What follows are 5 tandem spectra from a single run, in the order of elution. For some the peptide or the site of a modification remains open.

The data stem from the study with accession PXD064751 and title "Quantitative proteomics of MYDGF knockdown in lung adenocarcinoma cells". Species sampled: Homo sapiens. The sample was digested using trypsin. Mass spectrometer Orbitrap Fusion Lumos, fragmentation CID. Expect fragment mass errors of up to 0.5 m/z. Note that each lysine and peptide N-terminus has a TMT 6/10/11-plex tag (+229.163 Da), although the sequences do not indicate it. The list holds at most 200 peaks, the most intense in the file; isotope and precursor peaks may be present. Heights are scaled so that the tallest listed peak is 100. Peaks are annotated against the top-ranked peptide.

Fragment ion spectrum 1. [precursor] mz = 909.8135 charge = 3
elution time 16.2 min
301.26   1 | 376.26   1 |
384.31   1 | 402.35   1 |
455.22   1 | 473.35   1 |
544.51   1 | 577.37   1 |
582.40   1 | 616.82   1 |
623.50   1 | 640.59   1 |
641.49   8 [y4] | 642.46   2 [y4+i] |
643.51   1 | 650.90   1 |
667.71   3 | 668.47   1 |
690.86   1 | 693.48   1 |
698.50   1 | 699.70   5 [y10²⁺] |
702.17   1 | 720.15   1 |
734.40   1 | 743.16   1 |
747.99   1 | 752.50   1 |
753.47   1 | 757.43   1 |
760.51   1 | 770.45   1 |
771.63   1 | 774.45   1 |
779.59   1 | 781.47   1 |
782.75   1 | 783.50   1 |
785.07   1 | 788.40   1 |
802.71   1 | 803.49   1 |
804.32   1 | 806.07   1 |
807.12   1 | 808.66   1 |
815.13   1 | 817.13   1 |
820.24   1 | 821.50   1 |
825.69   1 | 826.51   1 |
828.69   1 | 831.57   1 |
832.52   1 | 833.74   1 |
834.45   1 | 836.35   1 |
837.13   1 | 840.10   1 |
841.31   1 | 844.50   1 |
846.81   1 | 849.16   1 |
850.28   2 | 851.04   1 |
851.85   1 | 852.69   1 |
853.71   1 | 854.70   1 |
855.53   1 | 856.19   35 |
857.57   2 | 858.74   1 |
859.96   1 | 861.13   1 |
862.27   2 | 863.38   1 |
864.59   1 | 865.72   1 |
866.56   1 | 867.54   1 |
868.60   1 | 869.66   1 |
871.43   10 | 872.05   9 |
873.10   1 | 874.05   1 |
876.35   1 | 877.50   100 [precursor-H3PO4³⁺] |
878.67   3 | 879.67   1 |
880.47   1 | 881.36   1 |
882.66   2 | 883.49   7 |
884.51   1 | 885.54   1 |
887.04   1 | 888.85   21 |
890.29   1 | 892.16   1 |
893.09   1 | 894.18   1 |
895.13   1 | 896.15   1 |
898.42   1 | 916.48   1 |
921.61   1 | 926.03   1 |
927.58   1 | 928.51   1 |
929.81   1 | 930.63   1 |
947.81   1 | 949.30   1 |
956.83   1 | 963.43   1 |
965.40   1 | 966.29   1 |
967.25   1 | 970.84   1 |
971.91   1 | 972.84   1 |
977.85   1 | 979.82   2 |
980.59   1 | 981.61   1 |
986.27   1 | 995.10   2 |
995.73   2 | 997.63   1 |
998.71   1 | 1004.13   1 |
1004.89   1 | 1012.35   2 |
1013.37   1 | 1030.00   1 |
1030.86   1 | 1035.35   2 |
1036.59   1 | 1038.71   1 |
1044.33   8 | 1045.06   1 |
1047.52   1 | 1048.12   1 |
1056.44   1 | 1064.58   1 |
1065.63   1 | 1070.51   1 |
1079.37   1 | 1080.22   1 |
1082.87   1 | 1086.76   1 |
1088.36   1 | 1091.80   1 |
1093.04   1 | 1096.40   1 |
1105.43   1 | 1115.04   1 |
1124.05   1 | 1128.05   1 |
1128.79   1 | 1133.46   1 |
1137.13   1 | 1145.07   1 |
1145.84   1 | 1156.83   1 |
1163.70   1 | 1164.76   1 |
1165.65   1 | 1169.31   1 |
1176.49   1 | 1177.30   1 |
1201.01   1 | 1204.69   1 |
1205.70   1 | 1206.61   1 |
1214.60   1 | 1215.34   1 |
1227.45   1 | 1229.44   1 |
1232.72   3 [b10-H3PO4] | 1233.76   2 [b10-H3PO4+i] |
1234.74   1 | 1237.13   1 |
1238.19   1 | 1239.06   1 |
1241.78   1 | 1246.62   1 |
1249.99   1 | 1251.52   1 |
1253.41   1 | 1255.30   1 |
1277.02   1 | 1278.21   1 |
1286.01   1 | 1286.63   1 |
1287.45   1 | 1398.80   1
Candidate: ATAPQTQHVS(ph)PM(ox)RQVEPPAK
P(correct): 25%

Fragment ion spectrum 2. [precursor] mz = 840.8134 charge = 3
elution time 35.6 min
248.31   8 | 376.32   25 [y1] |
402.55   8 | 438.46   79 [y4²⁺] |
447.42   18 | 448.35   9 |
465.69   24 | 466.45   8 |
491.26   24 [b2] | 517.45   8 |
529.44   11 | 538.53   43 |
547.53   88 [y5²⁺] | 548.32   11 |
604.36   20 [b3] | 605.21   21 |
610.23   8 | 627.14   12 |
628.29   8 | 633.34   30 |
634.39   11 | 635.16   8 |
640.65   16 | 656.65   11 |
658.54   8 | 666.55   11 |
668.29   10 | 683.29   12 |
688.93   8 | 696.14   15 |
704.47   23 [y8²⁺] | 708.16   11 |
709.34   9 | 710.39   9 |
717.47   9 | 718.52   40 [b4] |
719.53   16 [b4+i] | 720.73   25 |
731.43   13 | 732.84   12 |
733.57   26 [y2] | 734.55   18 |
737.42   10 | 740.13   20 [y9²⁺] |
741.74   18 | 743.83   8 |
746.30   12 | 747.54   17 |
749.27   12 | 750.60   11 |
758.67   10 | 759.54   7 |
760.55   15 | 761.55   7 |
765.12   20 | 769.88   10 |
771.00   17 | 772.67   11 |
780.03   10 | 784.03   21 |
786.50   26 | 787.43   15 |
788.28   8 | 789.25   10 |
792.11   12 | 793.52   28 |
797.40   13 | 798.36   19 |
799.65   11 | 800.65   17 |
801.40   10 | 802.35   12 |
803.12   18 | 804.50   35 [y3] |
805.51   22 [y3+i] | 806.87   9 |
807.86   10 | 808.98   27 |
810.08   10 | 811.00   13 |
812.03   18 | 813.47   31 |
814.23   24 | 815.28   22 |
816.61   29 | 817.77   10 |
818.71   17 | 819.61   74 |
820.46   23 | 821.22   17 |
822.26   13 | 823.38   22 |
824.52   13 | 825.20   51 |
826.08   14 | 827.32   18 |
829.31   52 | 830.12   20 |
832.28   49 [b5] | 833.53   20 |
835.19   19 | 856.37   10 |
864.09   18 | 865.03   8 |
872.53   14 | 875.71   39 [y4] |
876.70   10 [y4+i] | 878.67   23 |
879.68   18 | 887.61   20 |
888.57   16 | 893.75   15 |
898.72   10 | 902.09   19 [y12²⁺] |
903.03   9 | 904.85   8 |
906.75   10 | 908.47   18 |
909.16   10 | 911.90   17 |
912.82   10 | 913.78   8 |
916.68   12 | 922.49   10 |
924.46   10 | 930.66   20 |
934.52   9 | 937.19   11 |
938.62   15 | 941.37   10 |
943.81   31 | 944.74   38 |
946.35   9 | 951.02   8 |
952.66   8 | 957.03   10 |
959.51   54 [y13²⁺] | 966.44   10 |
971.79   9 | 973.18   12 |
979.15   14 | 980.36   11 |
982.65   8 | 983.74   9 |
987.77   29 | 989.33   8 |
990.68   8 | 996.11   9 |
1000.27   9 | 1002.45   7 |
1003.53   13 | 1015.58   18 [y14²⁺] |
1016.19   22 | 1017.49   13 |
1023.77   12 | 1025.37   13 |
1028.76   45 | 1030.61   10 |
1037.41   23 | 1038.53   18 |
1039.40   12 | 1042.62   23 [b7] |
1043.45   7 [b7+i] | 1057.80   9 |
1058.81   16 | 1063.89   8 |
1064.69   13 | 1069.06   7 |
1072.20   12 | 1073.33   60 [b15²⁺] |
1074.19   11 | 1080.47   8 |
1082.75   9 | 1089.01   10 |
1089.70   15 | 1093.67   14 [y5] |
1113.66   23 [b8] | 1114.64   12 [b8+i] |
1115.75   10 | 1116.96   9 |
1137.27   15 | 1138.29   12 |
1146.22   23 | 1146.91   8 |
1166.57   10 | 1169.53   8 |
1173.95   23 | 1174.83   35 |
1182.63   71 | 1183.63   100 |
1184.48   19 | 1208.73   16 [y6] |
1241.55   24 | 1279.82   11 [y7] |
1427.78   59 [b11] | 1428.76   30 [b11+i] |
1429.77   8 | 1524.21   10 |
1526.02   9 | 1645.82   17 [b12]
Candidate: NFINNPLAQADW(diox)AAKK
P(correct): 90%
Calculated mass: 2519.4105 Da
Backbone bonds with an ion: 13 of 15
Protein: Myosin-9 (MYH9, P35579)
Taxon: Homo sapiens

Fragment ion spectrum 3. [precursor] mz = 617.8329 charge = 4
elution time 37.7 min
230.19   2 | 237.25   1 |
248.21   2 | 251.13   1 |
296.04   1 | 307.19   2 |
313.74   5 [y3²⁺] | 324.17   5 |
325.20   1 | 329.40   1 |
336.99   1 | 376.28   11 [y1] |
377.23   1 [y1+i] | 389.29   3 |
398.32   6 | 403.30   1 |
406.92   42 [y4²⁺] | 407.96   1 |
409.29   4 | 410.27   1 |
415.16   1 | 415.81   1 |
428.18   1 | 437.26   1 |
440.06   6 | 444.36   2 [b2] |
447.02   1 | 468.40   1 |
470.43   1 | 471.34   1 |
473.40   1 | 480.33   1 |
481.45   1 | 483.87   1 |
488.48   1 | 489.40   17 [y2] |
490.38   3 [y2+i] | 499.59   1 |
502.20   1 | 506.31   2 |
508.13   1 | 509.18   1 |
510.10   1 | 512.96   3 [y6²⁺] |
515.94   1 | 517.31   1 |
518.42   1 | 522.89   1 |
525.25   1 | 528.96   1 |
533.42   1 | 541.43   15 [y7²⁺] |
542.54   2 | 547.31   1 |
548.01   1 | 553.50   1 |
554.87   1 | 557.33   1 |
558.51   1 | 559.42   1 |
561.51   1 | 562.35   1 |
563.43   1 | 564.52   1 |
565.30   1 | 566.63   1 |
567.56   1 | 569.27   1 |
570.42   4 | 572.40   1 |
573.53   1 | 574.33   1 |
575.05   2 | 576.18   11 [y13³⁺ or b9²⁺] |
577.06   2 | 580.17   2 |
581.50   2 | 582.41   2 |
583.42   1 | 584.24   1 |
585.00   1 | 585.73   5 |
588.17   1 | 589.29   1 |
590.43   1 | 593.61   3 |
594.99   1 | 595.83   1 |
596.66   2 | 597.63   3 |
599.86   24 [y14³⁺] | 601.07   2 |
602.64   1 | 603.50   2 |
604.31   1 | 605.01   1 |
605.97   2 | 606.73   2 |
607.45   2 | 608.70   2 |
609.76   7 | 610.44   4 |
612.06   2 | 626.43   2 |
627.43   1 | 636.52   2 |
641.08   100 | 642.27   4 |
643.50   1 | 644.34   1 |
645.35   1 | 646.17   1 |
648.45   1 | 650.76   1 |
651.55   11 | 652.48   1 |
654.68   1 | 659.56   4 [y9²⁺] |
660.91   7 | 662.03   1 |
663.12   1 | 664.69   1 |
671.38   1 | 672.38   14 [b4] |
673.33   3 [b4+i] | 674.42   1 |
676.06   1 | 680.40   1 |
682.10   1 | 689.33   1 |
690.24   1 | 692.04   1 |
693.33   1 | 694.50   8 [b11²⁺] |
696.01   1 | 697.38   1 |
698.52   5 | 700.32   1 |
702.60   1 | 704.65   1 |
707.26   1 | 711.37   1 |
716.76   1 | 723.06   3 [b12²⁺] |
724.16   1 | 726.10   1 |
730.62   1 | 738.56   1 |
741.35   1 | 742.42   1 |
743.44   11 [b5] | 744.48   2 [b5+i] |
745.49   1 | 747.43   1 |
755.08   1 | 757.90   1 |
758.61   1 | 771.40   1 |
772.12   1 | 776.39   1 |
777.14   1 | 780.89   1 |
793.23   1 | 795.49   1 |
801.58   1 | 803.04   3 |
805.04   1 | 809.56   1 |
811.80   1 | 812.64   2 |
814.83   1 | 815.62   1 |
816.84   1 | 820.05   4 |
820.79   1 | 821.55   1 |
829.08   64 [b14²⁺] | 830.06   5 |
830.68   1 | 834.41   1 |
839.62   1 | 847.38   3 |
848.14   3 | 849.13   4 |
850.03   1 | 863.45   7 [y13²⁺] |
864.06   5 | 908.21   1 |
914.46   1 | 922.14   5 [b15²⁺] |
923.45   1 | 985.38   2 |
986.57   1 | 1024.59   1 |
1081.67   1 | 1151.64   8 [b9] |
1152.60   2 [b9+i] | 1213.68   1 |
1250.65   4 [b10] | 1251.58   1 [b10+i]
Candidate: VDIDAPD(-h2o)VDVHGPDWHLK
P(correct): 45%
Other possibilities: VDIDAPDVD(-h2o)VHGPDWHLK (prob. 40%)
These differ only in where the modification sits.
Protein: Neuroblast differentiation-associated protein AHNAK (AHNAK, Q09666)
Taxon: Homo sapiens

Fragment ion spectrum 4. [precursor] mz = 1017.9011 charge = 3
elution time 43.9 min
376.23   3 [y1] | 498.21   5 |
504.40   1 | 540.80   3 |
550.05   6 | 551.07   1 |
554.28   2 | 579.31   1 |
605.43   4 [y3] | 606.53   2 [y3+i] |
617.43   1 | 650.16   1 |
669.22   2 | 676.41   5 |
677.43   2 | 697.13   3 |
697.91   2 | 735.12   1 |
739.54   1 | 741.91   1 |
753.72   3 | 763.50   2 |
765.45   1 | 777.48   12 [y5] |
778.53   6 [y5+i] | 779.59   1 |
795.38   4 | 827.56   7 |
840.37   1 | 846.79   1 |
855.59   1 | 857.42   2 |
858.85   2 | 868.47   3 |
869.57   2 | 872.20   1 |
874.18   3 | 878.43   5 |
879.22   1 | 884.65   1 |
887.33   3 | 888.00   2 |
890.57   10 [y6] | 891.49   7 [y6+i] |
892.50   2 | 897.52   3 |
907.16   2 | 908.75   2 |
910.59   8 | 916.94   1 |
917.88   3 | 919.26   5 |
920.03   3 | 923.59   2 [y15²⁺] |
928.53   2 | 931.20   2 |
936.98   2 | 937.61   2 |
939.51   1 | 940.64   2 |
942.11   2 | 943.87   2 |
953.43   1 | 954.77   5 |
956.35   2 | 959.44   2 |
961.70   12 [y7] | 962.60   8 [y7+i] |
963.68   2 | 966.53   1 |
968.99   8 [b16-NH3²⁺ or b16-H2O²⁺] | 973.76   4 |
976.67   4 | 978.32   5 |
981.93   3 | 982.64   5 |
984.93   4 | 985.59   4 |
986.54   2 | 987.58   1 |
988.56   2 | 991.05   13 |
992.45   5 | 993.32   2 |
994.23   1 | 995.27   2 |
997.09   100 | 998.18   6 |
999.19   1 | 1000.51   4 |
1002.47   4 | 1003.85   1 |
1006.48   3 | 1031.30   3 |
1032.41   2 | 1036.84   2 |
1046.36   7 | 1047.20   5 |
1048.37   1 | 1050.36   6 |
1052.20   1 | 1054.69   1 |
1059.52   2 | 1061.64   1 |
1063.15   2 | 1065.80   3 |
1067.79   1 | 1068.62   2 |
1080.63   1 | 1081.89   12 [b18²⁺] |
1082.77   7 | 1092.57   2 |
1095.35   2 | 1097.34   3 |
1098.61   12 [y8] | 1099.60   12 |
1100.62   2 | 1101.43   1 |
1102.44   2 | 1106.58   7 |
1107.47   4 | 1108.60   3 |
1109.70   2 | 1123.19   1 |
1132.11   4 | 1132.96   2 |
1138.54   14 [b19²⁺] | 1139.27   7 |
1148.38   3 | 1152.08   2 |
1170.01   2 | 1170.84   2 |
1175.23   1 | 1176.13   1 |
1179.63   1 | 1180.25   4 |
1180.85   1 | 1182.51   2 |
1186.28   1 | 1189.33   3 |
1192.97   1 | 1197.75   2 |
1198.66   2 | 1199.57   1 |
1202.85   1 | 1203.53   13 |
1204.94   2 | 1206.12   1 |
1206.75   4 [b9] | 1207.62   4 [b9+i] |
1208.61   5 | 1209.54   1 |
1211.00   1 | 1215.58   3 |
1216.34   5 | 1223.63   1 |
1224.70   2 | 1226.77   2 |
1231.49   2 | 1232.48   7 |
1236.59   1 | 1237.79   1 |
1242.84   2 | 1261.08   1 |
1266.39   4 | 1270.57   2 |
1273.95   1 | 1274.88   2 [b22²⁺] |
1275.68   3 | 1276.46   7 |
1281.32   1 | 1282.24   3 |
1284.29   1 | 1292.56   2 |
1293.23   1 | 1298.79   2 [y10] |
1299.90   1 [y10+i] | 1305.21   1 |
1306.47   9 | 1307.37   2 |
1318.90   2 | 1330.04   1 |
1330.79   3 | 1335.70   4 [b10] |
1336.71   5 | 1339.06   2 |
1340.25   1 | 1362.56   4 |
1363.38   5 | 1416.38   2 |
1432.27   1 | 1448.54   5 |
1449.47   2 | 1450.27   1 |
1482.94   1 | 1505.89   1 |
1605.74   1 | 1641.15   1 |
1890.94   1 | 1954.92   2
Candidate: VIHD(-h2o)NFGIVEGLM(ox)TTVHAITATQK
P(correct): 60%
Other possibilities: VIHDNFGIVE(-h2o)GLM(ox)TTVHAITATQK (prob. 10%); VIHDNFGIVEGLM(ox)T(-h2o)TVHAITATQK (prob. 5%)
These differ only in where the modification sits.

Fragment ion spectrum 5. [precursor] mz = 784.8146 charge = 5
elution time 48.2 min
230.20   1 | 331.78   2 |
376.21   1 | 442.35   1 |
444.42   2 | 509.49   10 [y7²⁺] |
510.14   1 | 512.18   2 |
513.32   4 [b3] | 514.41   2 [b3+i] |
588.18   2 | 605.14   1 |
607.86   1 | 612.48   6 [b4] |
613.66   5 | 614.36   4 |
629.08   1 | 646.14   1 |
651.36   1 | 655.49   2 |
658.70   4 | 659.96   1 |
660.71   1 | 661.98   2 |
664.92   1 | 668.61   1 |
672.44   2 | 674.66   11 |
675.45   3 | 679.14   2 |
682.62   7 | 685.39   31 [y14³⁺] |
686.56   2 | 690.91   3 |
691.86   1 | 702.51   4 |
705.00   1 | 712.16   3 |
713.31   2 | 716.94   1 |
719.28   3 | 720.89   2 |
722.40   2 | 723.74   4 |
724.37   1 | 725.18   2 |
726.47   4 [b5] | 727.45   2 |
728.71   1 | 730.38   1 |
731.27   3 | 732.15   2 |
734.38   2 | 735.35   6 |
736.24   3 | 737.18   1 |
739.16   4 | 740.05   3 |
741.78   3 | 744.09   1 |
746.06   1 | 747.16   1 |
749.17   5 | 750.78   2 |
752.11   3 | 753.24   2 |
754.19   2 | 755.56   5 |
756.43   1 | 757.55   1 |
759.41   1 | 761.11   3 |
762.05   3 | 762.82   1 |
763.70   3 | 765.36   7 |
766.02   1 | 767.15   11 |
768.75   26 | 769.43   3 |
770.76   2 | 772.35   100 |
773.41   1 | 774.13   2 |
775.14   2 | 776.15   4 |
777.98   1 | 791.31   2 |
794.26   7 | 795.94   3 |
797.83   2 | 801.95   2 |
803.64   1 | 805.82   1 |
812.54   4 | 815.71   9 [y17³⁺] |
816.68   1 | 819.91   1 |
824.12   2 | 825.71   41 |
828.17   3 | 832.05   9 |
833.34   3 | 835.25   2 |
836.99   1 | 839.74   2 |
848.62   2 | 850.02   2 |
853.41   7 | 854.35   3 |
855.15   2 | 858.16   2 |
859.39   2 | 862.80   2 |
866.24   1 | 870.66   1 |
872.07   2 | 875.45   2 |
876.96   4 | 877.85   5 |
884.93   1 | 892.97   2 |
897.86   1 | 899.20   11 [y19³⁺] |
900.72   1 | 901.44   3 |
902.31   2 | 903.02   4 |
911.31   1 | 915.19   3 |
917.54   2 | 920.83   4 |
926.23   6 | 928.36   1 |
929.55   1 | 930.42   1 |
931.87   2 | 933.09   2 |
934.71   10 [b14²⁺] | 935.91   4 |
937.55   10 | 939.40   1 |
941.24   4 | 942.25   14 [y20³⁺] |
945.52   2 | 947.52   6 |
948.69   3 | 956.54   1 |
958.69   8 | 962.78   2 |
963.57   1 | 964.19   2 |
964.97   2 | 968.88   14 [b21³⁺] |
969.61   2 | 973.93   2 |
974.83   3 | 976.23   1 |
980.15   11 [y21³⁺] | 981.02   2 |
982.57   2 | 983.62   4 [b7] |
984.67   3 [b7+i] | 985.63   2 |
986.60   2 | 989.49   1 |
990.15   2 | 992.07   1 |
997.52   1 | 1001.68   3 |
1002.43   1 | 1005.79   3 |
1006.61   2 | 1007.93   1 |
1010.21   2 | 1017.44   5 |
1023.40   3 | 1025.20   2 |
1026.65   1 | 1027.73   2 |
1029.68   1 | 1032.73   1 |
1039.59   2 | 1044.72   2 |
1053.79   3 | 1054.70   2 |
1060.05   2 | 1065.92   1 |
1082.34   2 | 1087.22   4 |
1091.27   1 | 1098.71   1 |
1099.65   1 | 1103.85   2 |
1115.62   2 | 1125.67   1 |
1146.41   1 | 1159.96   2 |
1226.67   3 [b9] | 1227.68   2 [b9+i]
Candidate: VLAVNQENEHLM(ox)EDYEKLASDLLEW(diox)IRR
P(correct): 80%